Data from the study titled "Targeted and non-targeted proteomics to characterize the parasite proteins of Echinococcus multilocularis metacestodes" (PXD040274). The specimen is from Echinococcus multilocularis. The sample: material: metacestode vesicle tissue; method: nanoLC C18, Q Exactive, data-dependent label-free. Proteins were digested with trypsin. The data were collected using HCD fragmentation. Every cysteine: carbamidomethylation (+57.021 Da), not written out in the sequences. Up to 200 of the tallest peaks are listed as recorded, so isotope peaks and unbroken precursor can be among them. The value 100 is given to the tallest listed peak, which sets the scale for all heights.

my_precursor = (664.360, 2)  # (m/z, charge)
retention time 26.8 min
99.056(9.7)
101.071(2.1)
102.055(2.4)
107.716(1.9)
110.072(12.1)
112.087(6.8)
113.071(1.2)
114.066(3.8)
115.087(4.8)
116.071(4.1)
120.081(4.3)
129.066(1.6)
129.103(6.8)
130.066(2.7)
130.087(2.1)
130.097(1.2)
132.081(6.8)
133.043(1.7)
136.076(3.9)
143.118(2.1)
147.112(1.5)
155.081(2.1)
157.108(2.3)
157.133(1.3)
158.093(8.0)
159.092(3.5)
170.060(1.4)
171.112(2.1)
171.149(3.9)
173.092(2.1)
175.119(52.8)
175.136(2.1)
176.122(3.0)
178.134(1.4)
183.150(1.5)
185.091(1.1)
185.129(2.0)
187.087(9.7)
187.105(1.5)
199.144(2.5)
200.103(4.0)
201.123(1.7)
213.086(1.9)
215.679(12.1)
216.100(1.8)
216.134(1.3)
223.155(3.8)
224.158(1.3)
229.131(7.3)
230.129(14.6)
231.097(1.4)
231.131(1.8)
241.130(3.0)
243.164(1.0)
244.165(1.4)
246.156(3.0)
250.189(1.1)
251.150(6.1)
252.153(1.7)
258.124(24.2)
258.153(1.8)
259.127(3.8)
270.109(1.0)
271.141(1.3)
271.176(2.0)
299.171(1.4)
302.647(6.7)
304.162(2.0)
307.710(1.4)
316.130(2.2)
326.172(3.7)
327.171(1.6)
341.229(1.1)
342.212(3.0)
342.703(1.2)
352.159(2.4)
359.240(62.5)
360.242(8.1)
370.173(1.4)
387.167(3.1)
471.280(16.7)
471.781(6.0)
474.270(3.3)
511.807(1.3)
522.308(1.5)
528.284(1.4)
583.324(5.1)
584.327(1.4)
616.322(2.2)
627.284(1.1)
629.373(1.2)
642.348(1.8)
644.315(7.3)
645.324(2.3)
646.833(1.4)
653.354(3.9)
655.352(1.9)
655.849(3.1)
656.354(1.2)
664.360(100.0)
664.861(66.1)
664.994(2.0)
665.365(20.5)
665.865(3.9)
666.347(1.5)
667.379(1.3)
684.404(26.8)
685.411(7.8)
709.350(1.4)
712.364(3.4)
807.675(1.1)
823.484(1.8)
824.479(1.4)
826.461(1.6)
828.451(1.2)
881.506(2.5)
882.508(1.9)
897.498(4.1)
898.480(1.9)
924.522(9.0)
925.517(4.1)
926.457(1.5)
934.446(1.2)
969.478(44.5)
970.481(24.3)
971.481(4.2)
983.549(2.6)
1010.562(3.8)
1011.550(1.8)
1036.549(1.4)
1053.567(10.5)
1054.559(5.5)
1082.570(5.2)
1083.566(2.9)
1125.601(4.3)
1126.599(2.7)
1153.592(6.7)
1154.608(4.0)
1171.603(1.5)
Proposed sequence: AWETRPIDIAR
Estimated confidence: very strong, 99%
Matched intensity: 72% | Protein match: threonine--tRNA ligase (EmuJ_000375800, A0A068Y0I8) | Protein positions: 86-96 | Precursor neutral mass: 1326.705 Da
Fragment matches:
ion	m/z
immonium E	102.055
immonium R-NH3	112.087
y1-H2O	157.108
int IA-CO	157.133
y1-NH3	158.093
immonium W	159.092
y1	175.119
y1 M+1	176.122
int IA	185.129
int ET-H2O	213.086
y2-NH3	229.131
a2	230.129
int ET	231.097
a2 M+1	231.131
y2	246.156
b2	258.124
b2 M+1	259.127
int WE	316.130
int PID	326.172
y3-H2O	341.229
y3-NH3	342.212
y6++	342.703
y3	359.240
y3 M+1	360.242
b3	387.167
y8++	471.280
y8++ M+1	471.781
y4	474.270
a5	616.322
b5-NH3	627.284
b5	644.315
b5 M+1	645.324
precursor-H2O++	655.352
precursor-NH3++	655.849
precursor-NH3++ M+1	656.354
precursor++	664.360
precursor++ M+1	664.861
precursor++ M+2	665.365
precursor++ M+3	665.865
y6-NH3	667.379
y6	684.404
y6 M+1	685.411
y7-NH3	823.484
y8-NH3	924.522
b8	969.478
b8 M+1	970.481
b8 M+2	971.481
y9-NH3	1053.567
b9	1082.570
b9 M+1	1083.566
a10	1125.601
a10 M+1	1126.599
b10	1153.592